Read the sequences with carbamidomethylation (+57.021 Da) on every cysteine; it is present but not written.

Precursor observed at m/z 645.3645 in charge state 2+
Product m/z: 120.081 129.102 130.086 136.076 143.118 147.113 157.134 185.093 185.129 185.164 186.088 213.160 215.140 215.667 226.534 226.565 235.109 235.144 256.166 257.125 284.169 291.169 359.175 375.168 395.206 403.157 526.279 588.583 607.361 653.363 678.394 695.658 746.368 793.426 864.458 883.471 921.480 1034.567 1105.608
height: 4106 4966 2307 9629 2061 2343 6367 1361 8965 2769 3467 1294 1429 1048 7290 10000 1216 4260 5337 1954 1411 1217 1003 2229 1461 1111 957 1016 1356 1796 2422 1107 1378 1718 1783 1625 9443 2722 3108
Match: AIALGADAVLYGR
Confidence in the match: confident, 99%
Modifications: none
Molecular formula: C58H96N16O17
Theoretical neutral mass: 1288.7139 Da
Error: +0.4 ppm
Intensity explained: 48%
Bond coverage: 8 of 12
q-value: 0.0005
Precursor neutral mass: 1288.714 Da
Residues the ladder does not order: A1-I2, V9-L10, Y11-R13
Fragment annotation:
136.076 imm(Y)
921.480 y9
185.129 b2
157.134 a2
256.166 b3
1105.608 y11
185.164 internal VL-CO
1034.567 y10
678.394 y6
864.458 y8
793.426 y7
395.206 y3
607.361 y5
213.160 internal VL

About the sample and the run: Sample from Fomitopsis pinicola. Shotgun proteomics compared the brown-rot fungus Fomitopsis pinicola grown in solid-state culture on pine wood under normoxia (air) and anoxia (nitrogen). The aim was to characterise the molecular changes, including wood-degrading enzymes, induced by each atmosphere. Enzyme: trypsin. The mass spectrometer used for acquisition was Orbitrap Exploris 480.